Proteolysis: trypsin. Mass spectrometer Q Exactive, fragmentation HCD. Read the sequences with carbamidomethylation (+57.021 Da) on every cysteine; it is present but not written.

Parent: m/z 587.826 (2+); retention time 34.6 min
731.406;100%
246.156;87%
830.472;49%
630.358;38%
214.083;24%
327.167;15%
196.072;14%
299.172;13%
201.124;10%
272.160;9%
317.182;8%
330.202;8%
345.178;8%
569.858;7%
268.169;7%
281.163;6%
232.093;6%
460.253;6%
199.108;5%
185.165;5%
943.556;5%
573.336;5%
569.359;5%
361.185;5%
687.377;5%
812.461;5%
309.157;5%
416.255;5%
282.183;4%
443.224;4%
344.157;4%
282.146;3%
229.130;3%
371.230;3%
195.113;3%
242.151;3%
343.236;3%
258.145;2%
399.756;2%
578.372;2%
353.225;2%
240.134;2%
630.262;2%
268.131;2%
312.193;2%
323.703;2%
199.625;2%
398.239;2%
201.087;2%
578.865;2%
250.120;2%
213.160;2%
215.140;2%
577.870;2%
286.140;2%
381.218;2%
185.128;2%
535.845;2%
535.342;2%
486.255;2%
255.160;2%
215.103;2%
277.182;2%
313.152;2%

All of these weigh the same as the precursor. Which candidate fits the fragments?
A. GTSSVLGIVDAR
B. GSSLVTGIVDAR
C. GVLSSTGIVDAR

B fits best. Matched fragment ions of the b and y series: 5 for A, 10 for B and 6 for C.

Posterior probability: 99%
Identified fragments: y2 246.16 | y3 361.19 | y4 460.25 | y5 573.34 | y6 630.36 | y7 731.41 | y8 830.47 | y9 943.56 | b3 232.09 | b4 345.18 | y2-NH3 229.13 | y3-NH3 344.16 | y4-NH3 443.22 | y8-H2O 812.46 | b3-H2O 214.08 | b4-H2O 327.17 | a4 317.18 | LV-CO internal 185.17 | SL internal 201.12 | LV internal 213.16 | VD internal 215.10 | VTG-H2O internal 240.13 | VTG internal 258.15 | TGI internal 272.16 | VDA internal 286.14 | LVTG internal 371.23